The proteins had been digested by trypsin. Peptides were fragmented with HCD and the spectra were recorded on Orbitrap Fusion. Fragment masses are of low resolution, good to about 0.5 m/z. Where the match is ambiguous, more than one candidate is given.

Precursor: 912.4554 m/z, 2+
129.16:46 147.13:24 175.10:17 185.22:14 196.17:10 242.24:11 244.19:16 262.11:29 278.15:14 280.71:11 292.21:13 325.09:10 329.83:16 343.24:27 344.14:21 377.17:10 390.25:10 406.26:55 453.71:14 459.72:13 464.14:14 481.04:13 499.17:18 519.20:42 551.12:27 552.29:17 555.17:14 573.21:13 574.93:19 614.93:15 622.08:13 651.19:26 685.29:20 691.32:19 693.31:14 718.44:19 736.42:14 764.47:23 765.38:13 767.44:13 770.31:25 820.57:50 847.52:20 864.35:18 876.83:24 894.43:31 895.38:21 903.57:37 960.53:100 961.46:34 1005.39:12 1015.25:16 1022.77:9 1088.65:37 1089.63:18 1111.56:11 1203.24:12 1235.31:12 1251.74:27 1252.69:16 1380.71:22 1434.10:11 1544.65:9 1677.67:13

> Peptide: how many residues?
18 residues in total.

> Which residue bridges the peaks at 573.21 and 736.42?
The distance between the peaks is 163.21, which fits the residue mass of tyrosine (Y), 163.06.

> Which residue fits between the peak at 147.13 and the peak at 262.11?
The gap comes to 114.98. The residue that fits is aspartate (D), residue mass 115.03.

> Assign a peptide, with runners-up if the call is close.
ALTGTEYKPVAAASSDDK, probability 0.99

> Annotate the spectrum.
  129.16 y(1)-H2O+
  147.13 y(1)+
  185.22 b(2)+
  244.19 y(2)-H2O+
  262.11 y(2)+
  325.09 b(4)-H2O+
  343.24 b(4)+
  377.17 y(3)+
  464.14 y(4)+
  481.04 y(10)++
  551.12 y(5)+
  555.17 b(6)-H2O+
  573.21 b(6)+
  622.08 y(6)+
  693.31 y(7)+
  718.44 b(7)-H2O+
  736.42 b(7)+
  764.47 y(8)+
  765.38 y(8)+ 13C
  820.57 y(16)++
  847.52 b(8)-NH3+
  864.35 b(8)+
  903.57 p-H2O++
  960.53 y(10)+
  1088.65 y(11)+
  1089.63 y(11)+ 13C
  1251.74 y(12)+
  1252.69 y(12)+ 13C
  1380.71 y(13)+
  1544.65 b(16)-H2O+
  1677.67 b(17)+

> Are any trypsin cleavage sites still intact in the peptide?
The peptide contains none.

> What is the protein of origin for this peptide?
Bifunctional glutamate/proline--tRNA ligase (eprs1.L, A0A8J1KP01), residues 1217 to 1234.